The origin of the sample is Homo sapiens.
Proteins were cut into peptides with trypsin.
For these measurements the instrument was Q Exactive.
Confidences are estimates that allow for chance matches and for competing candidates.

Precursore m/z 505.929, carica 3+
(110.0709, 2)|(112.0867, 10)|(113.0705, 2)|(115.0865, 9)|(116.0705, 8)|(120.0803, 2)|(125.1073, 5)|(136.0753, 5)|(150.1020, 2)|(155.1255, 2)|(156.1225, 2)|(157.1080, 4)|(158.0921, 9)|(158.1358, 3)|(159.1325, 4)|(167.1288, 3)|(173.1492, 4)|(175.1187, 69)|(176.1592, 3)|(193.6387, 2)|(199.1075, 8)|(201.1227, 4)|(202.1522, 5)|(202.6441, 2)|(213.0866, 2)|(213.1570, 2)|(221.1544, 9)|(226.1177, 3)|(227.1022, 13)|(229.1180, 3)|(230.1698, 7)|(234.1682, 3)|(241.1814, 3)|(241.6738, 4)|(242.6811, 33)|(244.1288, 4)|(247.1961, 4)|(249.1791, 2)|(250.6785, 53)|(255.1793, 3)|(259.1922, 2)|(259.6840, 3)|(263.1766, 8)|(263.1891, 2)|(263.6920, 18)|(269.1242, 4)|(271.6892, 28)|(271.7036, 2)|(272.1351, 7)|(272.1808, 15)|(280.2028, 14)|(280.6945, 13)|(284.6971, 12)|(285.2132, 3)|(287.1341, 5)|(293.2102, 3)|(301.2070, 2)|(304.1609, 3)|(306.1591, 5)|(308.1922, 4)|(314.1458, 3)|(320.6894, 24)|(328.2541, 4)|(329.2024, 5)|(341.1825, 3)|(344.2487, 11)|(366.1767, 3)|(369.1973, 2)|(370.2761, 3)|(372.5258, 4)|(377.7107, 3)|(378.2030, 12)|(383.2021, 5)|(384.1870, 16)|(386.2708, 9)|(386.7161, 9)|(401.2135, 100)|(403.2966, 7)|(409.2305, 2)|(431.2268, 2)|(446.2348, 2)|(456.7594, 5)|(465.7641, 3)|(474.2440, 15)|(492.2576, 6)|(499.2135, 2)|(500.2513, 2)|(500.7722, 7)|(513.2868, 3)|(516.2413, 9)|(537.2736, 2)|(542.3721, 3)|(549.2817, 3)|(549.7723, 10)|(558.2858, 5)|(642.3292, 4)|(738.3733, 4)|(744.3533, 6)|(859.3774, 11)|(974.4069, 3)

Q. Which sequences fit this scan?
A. {"[TMT6plex]-RRN[Deamidated]DLDDPER": "99%"}

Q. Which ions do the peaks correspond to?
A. 175.1187 is y1; 304.1609 is y2; 401.2135 is y3; 516.2413 is y4; 744.3533 is y6; 859.3774 is y7; 974.4069 is y8; 386.2708 is b1; 193.6387 is b1++; 542.3721 is b2; 271.6892 is b2++; 329.2024 is b3++; 386.7161 is b4++; 500.7722 is b6++; 558.2858 is b7++; 157.1080 is y1-H2O; 158.0921 is y1-NH3; 287.1341 is y2-NH3; 383.2021 is y3-H2O; 384.1870 is y3-NH3; 499.2135 is y4-NH3; 263.1766 is b2-NH3++; 320.6894 is b3-NH3++; 377.7107 is b4-H2O++; 378.2030 is b4-NH3++; 492.2576 is b6-NH3++; 549.2817 is b7-H2O++; 549.7723 is b7-NH3++; 500.2513 is p-NH3+++; 199.1075 is int(PE-CO); 201.1227 is int(DL-CO); 213.0866 is int(DP); 227.1022 is int(PE); 229.1180 is int(DL); 272.1351 is int(RN[Deamidated]); 112.0867 is imm. R-NH3; 230.1698 is whole tag